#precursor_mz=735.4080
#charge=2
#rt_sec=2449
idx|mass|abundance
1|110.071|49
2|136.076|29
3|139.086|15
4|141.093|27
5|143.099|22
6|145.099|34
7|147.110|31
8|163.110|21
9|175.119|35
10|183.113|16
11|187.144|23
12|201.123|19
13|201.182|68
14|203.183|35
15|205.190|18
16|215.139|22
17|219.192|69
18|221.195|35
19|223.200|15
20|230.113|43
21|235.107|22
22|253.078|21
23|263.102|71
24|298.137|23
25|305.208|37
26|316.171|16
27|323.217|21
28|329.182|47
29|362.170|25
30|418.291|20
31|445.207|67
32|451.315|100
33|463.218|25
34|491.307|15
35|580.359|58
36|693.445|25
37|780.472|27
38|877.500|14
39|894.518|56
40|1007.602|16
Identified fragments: y1 (451.315) | y2 (580.359) | y3 (693.445) | y4 (780.472) | y5 (894.518) | y6 (1007.602) | b2 (263.102) | b3 (362.170) | b4 (463.218) | b4-H2O (445.207) | a2 (235.107) | int. TIN (329.182)
Suggested sequence: FDVTINSIEK[+304.2054] - secure, 99%
Mass error: -4.5 ppm
Share of listed intensity explained: 40%
Bonds covered: 8 of 9
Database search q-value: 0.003
Neutral mass: 1468.801 Da
Stretches of unproven order: F1-D2

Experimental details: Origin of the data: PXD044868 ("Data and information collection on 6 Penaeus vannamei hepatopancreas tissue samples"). The sample was sourced from Penaeus vannamei. The sample: material: hepatopancreas; treatment: white spot syndrome virus infection; time: 12 h post infection. Digestion protease: trypsin. Acquired on Q Exactive HF.